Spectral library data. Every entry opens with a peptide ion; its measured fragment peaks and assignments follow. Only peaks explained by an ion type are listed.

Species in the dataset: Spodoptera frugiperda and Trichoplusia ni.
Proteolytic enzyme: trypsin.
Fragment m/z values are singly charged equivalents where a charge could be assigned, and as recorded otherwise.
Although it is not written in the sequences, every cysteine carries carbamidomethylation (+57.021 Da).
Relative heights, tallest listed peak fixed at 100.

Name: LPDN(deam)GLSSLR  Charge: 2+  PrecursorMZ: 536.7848
175.120 6 y1
183.150 8 a2
211.144 3 b2
258.145 3 GLS internal
286.140 4 N(deam)GL internal
328.115 6 PDN(deam) internal
441.200 4 b4
462.270 6 y4
575.351 4 y5
632.373 27 y6
729.389 4 y7-H2O
747.400 45 y7
862.427 66 y8
941.470 10 y9-H2O
959.481 100 y9
1072.562 23 precursor
ID confidence: 0.99

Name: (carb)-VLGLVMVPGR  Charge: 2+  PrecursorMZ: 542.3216
143.082 11 b1
256.166 16 b2
313.187 63 b3
329.193 15 y3
426.272 13 b4
559.304 76 y5
658.370 100 y6
828.476 61 y8
941.563 37 y9
ID confidence: 0.85